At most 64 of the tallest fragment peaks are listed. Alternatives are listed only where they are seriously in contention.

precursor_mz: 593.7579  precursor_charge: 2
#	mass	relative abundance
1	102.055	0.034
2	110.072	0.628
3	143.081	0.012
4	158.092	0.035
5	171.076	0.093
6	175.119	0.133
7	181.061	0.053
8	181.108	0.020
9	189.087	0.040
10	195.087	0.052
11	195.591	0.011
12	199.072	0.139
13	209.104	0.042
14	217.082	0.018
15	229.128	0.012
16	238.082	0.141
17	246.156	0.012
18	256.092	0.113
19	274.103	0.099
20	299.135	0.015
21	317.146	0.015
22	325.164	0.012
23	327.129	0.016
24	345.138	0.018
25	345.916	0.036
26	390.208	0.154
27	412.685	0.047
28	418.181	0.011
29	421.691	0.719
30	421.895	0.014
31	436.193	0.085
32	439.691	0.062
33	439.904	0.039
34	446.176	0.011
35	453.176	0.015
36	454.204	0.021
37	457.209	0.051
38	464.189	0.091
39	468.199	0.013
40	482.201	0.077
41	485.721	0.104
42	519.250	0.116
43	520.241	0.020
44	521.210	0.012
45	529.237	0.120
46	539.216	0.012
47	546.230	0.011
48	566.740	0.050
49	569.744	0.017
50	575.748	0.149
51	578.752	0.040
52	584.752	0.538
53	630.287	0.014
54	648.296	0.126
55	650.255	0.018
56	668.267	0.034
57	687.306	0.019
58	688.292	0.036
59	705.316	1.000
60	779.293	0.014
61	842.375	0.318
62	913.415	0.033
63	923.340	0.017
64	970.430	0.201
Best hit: ESGAHC(+57.02)PLC(+57.02)R
Chance of being right: 99%
Alternatives: n/a
Modifications: carbamidomethylation on C6 and carbamidomethylation on C9
Mass error: -0.6 ppm
Share of listed intensity explained: 75%
Bonds covered: 6 of 9
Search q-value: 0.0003
Protein match: E3 ubiquitin-protein ligase RNF138 (RNF138, Q8WVD3)
Species: Homo sapiens
Neutral mass: 1185.501 Da
Annotated peaks: 705.316 y5; 421.691 y6++; 110.072 imm(H); 584.752 p-H2O++; 842.375 y6; 970.430 y8; 199.072 b2-H2O; 175.119 y1; 529.237 y9++; 256.092 b3-H2O; 485.721 y8++; 274.103 b3; 464.189 b5-H2O; 482.201 b5; 457.209 y7++; 209.104 internal AH; 189.087 a2; 688.292 y5-NH3; 158.092 y1-NH3; 102.055 a1; 913.415 y7; 454.204 a5; 181.108 internal AH-CO; 345.138 b4; 217.082 b2; 327.129 b4-H2O; 317.146 a4

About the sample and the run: Species sampled: Homo sapiens. Sample conditions: run type: fraction series; material: kidney cortex biopsy, pooled; fraction: gel slice 23. Proteins were proteolysed with trypsin. Data acquired on Q Exactive HF.